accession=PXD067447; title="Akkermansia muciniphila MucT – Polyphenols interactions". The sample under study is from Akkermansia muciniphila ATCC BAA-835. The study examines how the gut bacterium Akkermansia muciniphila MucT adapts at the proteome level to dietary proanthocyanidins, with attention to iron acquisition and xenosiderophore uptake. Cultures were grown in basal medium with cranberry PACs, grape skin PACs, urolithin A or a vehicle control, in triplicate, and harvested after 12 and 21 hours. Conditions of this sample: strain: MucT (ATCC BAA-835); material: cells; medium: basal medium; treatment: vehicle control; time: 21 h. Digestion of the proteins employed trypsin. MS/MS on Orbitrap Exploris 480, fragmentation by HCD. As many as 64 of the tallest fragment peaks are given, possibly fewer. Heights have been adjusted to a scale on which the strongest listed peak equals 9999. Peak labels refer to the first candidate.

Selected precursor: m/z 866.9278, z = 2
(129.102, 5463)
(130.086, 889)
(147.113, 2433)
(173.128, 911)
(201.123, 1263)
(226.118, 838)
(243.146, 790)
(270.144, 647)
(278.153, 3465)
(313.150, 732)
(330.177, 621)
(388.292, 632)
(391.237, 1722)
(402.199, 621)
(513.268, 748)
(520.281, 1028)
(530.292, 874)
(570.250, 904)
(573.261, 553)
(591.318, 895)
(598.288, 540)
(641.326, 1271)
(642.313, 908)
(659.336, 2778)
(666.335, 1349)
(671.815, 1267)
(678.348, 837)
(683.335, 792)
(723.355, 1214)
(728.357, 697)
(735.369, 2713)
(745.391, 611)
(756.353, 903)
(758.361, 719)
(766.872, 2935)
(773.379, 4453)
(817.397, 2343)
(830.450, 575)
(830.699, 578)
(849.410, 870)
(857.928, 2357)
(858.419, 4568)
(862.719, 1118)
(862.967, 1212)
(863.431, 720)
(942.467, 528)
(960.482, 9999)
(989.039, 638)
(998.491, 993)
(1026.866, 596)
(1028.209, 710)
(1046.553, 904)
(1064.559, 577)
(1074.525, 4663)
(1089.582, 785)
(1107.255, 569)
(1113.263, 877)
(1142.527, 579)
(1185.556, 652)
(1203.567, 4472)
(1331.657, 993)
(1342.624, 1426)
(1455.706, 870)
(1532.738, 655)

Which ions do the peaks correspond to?
147.113  y1+ +K
278.153  y2+ +M
391.237  y3+ +I
520.281  y4+ +E
591.318  y5+ +A
678.348  y6+ +S
735.369  y7+ +G
863.431  y8+ +Q
960.482  y9+ +P
1074.525  y10+ +N
1203.567  y11+ +E
1331.657  y12+ +K
666.335  y12++
723.355  y13++ +N
1532.738  y14+ +S
766.872  y14++
817.397  y15++ +T
201.123  b2+ +VT
402.199  b4+ +SN
530.292  b5+ +K
659.336  b6+ +E
773.379  b7+ +N
998.491  b9+ +PQ
1342.624  b13+
671.815  b13++
1455.706  b14+ +I
728.357  b14++
129.102  y1-H2O+
130.086  y1-NH3+
942.467  y9-H2O+
1185.556  y11-H2O+
758.361  y14-NH3++
270.144  b3-H2O+
513.268  b5-NH3+
641.326  b6-H2O+
642.313  b6-NH3+
756.353  b7-NH3+
598.288  b12-H2O++
173.128  a2+
857.928  precursor-H2O++
858.419  precursor-NH3++
226.118  internal PQ
243.146  internal NK
330.177  internal SNK
570.250  internal PQGSAE

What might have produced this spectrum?
VTSNKENPQGSAEIMK
Probability correct: 99%

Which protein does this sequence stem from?
Peptidase M16 domain protein (Amuc_0576, B2UPD6), residues 440 to 455.

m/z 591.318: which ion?
At m/z 591.318: y5+, corresponding to the last 5 residues (AEIMK), charge 1+.

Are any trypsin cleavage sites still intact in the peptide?
1 altogether: after K5.